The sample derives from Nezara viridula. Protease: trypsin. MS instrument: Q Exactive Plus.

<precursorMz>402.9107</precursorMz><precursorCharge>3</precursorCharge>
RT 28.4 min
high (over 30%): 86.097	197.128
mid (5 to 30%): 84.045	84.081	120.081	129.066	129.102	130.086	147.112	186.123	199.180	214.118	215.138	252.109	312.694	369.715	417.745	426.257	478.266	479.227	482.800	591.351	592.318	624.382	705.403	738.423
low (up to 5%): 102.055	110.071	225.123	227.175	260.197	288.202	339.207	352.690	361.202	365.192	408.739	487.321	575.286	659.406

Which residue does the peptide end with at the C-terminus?
Residue: lysine (K).

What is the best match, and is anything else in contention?
EILLNHNIIK (high)

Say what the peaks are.
- 84.045: immonium E-H2O
- 84.081: immonium K-NH3
- 86.097: immonium L/I
- 102.055: a1
- 110.071: immonium H
- 129.102: y1-H2O
- 130.086: y1-NH3
- 147.112: y1
- 199.180: internal IL-CO
- 215.138: a2
- 225.123: b2-H2O
- 227.175: internal IL
- 252.109: internal NH
- 260.197: y2
- 312.694: y5++
- 361.202: y6-NH3++
- 365.192: internal LNH
- 369.715: y6++
- 417.745: y7-NH3++
- 426.257: y7++
- 482.800: y8++
- 487.321: y4
- 624.382: y5
- 738.423: y6

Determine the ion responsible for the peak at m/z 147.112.
m/z 147.112 is due to y1, that is, the last residue (K), charge 1+.

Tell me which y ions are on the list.
y1, y2, y4, y5, y6, y7 and y8.

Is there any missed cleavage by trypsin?
The peptide contains none.